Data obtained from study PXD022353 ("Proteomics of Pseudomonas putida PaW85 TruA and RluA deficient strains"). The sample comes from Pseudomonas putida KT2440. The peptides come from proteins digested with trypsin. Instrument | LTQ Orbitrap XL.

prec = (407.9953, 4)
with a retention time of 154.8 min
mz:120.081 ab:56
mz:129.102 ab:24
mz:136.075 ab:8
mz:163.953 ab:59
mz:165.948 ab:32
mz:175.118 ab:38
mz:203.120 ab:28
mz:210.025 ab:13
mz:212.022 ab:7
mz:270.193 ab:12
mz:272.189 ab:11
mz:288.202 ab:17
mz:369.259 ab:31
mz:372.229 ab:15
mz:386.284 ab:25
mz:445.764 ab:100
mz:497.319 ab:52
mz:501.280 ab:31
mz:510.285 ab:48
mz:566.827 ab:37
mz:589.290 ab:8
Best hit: RIVQLEFAELVRR - confident, 99%
Source protein: tRNA (guanine-N(7)-)-methyltransferase (trmB, Q88CS7) | Species: Pseudomonas putida | Order not fixed by the main ion series: R1-I2, A8-E9, L10-R12
Peak annotations:
175.118,y1
272.189,y4^2+
372.229,y6^2+
445.764,y7^2+
510.285,y8^2+
566.827,y9^2+
270.193,b2
369.259,b3
497.319,b4
501.280,y8-H2O^2+
120.081,Imm-F